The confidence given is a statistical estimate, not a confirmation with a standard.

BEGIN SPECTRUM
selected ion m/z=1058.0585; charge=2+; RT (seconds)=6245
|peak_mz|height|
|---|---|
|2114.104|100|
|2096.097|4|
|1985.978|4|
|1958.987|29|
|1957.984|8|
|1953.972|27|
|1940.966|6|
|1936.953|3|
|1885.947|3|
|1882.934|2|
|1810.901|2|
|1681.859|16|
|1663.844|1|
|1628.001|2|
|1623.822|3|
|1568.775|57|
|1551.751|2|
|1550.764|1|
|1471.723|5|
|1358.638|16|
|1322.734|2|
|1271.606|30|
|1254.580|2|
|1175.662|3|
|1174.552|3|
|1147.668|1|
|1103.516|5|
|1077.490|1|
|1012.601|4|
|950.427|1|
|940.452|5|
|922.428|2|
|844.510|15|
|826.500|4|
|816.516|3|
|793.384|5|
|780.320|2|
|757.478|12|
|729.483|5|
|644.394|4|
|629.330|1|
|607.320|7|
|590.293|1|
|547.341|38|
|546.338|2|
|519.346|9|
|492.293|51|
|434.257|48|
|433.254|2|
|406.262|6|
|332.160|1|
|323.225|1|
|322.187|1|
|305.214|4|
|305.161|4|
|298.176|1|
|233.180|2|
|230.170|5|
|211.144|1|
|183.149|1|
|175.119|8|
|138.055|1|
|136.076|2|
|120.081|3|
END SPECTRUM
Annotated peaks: y14+ at 1568.775; y4+ at 492.293; b1+ at 434.257; b2+ at 547.341; y11+ at 1271.606; y15+ at 1681.859; y12+ at 1358.638; b5+ at 844.510; b4+ at 757.478; a2+ at 519.346; y1+ at 175.119; y5+ at 607.320; a1+ at 406.262; y8+ at 940.452; y7+ at 793.384; y9+ at 1103.516; a4+ at 729.483; y13+ at 1471.723; b5-H2O+ at 826.500; b7+ at 1012.601; b3+ at 644.394; whole tag at 305.214; y2-NH3+ at 305.161; a5+ at 816.516; y10+ at 1174.552; b8+ at 1175.662; Imm-F at 120.081; b12+ at 1623.822; Imm-Y at 136.076; y11-NH3+ at 1254.580; y14-NH3+ at 1551.751; b9+ at 1322.734; y2+ at 322.187; y14-H2O+ at 1550.764; PLS internal at 298.176; y5-NH3+ at 590.293; LP-CO internal at 183.149; LP internal at 211.144; y15-H2O+ at 1663.844; PAY internal at 332.160; a8+ at 1147.668; PLSPAY internal at 629.330
Ranking:
1. (tmtpro)-ELPLSPAYFGEDGIFR (99%)
Elemental formula: C93[13C]7H148N20[15N]2O28; Explained intensity: 65%; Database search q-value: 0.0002; Stretches of unproven order: G10-E11, G13-I14

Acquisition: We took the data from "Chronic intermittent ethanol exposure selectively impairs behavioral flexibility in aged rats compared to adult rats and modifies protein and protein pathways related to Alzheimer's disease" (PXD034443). The analysed material came from Rattus norvegicus. Recorded for this sample: material: hippocampus; time: young adult (8 weeks old at start); tmt mix: ethanol gavage and water gavage rats; fraction: 3. enzyme=trypsin. Spectra were acquired on Q Exactive HF.